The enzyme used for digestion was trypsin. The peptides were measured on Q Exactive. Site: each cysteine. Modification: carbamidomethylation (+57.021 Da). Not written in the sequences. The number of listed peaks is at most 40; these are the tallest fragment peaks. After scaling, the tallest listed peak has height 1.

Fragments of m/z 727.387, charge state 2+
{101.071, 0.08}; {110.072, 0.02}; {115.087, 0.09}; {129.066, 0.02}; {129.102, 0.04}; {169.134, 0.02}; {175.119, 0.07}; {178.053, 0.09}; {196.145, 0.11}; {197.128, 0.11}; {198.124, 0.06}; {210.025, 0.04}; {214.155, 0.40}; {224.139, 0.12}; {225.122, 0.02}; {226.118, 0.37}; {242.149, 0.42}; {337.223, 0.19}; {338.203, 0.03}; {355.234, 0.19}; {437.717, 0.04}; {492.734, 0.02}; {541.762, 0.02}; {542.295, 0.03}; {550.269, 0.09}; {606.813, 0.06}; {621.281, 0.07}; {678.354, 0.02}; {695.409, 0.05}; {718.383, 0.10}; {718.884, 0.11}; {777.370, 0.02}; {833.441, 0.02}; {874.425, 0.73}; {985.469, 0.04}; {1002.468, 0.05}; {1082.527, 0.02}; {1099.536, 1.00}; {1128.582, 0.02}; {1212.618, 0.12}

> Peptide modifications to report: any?
No modifications to list.

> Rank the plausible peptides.
QILPQPGVSETER
ID confidence: secure, 99%
Next best: n/a

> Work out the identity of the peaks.
m/z 101.071: a1
m/z 175.119: y1
m/z 198.124: internal-PQ-CO
m/z 214.155: a2
m/z 224.139: b2-H2O
m/z 225.122: b2-NH3
m/z 226.118: internal-PQ
m/z 242.149: b2
m/z 337.223: b3-H2O
m/z 338.203: b3-NH3
m/z 355.234: b3
m/z 437.717: y8^2+
m/z 492.734: y9-H2O^2+
m/z 541.762: y10-NH3^2+
m/z 550.269: y10^2+
m/z 606.813: y11^2+
m/z 621.281: y5
m/z 718.383: precursor-H2O^2+
m/z 718.884: precursor-H2O^2+ iso1
m/z 777.370: y7
m/z 874.425: y8
m/z 1099.536: y10
m/z 1212.618: y11

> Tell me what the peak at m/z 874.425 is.
Identity of m/z 874.425: y8 - the last 8 residues (PGVSETER), charge 1+.

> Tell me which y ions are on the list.
y1, y5, y7, y8, y10 and y11.